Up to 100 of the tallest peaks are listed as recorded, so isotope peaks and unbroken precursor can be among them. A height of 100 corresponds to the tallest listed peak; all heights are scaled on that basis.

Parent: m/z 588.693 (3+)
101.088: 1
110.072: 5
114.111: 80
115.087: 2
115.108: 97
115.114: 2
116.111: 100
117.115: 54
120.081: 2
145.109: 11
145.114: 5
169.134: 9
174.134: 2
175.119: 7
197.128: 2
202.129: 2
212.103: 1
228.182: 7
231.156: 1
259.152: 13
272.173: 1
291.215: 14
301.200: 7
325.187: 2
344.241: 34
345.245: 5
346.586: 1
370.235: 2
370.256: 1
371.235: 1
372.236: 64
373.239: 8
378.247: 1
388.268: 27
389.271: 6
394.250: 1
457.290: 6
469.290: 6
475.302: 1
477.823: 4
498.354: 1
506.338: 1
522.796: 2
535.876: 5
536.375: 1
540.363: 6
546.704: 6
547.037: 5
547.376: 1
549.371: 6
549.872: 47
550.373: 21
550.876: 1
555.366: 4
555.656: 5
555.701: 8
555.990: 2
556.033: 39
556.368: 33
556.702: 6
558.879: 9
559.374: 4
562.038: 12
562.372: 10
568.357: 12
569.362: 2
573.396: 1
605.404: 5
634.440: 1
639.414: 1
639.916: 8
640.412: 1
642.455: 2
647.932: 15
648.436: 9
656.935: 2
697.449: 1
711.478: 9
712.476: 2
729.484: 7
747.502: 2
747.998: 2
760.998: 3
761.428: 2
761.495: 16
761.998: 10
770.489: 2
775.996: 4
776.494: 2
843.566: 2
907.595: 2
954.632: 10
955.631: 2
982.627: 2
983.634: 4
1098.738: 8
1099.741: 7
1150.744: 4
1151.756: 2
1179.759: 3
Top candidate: (itraq4)-GGLPVPK(itraq4)K(itraq4)S(ph)PK(itraq4) [secure]
PTMs: an iTRAQ 4-plex tag on the N-terminus, an iTRAQ 4-plex tag on K7, an iTRAQ 4-plex tag on K8, phosphorylation on S9 and an iTRAQ 4-plex tag on K11
Calculated monoisotopic mass: 1763.0558 Da
Share of listed intensity explained: 77%
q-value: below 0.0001
Neutral mass: 1763.057 Da
Order not fixed by the main ion series: P6-K8
Ions assigned:
- 116.111: reporter ion
- 115.108: reporter ion
- 114.111: reporter ion
- 372.236: b3
- 117.115: reporter ion
- 549.872: y6-H3PO4(2+)
- 556.033: parent-H3PO4(3+)
- 344.241: a3
- 556.368: parent-H3PO4(3+) M+1
- 388.268: y2
- 550.373: y6-H3PO4(2+) M+1
- 647.932: y8-H3PO4(2+)
- 291.215: y1
- 259.152: b2
- 568.357: b5
- 145.109: intact tag
- 648.436: y8-H3PO4(2+) M+1
- 169.134: int PV-CO
- 639.916: b9-H3PO4(2+)
- 373.239: b3 M+1
- 1098.738: y6-H3PO4
- 729.484: y4-H3PO4
- 1099.741: y6-H3PO4 M+1
- 540.363: a5
- 457.290: y3-H3PO4
- 556.702: parent-H3PO4(3+) M+2
- 389.271: y2 M+1
- 469.290: b4
- 345.245: a3 M+1
- 605.404: b8(2+)
- 115.114: reporter ion
- 642.455: int PK(itraq4)K(itraq4)
- 569.362: b5 M+1
- 202.129: b1
- 174.134: a1
- 197.128: int PV
- 640.412: b9-H3PO4(2+) M+1
- 370.256: y2-H2O
- 231.156: a2
- 550.876: y6-H3PO4(2+) M+2

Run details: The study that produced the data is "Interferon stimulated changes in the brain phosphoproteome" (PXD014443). The sample under study is from Mus musculus. Protein cleavage by trypsin. Instrument of acquisition: Q Exactive.